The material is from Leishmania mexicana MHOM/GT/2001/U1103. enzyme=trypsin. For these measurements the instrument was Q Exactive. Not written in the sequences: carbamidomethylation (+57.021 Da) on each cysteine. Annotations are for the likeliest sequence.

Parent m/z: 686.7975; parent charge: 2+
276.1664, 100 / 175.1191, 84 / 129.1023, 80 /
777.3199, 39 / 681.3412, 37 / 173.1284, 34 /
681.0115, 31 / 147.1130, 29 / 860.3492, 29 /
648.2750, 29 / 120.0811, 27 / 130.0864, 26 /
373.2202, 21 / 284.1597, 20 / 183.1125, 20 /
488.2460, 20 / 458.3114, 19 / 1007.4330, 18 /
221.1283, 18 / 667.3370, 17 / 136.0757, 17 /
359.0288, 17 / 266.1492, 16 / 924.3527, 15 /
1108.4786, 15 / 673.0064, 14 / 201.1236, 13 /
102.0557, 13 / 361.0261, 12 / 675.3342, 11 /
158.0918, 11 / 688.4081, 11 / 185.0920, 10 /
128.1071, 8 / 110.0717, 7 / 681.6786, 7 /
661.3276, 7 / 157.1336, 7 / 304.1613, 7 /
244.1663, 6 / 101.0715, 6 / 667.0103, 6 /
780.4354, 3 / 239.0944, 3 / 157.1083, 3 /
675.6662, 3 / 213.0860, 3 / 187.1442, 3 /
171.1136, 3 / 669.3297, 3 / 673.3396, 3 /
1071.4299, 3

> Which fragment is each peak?
175.12 y1
276.17 y2
488.25 y4
648.28 y5
777.32 y6
924.35 y7
1071.43 y8
201.12 b2
157.11 y1-H2O
158.09 y1-NH3
1108.48 y9-CH4SO
183.11 b2-H2O
284.16 b3-H2O
173.13 a2
185.09 internal-PD-CO
213.09 internal-PD
102.06 Imm-E
120.08 Imm-F

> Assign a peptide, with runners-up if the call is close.
1. VTTFM(+15.99)ECPDTR, 99%

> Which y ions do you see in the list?
y1, y2, y4, y5, y6, y7 and y8.

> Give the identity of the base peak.
The ion at m/z 276.1664 is y2, corresponding to the last 2 residues (TR), charge 1+.

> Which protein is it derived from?
ABC-thiol transporter (LMXM_23_0250, E9AW28), residues 562 to 572.